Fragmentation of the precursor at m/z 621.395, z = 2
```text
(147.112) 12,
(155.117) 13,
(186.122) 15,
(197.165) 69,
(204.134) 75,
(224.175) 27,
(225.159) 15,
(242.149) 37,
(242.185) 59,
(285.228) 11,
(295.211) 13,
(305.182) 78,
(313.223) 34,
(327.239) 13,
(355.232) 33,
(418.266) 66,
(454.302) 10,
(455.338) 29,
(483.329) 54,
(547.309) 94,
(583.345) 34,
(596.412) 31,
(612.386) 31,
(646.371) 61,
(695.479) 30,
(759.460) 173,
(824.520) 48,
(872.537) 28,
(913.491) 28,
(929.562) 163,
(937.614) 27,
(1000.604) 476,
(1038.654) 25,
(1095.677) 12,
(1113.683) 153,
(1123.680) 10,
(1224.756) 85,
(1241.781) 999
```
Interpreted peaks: 147.11 [y(1)] | 204.13 [y(2)] | 305.18 [y(3)] | 418.27 [y(4)] | 547.31 [y(5)] | 646.37 [y(6)] | 759.46 [y(7)] | 872.54 [y(8)] | 929.56 [y(9)] | 1000.60 [y(10)] | 1113.68 [y(11)] | 242.19 [b(2)] | 313.22 [b(3)] | 483.33 [b(5)] | 596.41 [b(6)] | 695.48 [b(7)] | 824.52 [b(8)] | 937.61 [b(9)] | 1038.65 [b(10)] | 1095.68 [b(11)] | 186.12 [y(2)-H2O] | 224.18 [b(2)-H2O] | 225.16 [b(2)-NH3] | 295.21 [b(3)-H2O] | 285.23 [a(3)] | 612.39 [parent-H2O++] | 1241.78 [parent] | 242.15 [int LAG] | 355.23 [int LAGI]
ID: KLAGILVELTGK
P(correct): 99%
Other possibilities: none
Mods: none | Molecular formula: C57H104N14O16 | Monoisotopic mass: 1240.7755 Da | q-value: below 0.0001 | From protein: Bifunctional ligase/repressor BirA (birA, P06709) | Protein's organism: Escherichia coli | Residues whose order the peaks leave open: none

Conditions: Sample from Homo sapiens. The study develops a BioID proximity-labelling design for endogenous p53 in which a T2A-BirA* module is knocked into the TP53 locus and a base editor converts T2A cleavage into a p53-BirA* fusion, giving isogenic control and bait populations. Endogenous-design samples are compared with forced overexpression of p53-BirA* and parental controls by label-free quantification after doxorubicin treatment, in biological triplicate. Conditions of this sample: strain: HCT116; material: cells; treatment: doxorubicin and biotin; dose: doxorubicin 1 µM; biotin 50 µM; time: 24 h; medium: McCoy's 5A with dialyzed FBS; extract: streptavidin enrichment of biotinylated proteins. The protease here was trypsin. Instrument used: Q Exactive. The peak lists were processed by MaxQuant, which moves fragments of known charge to their 1+ m/z.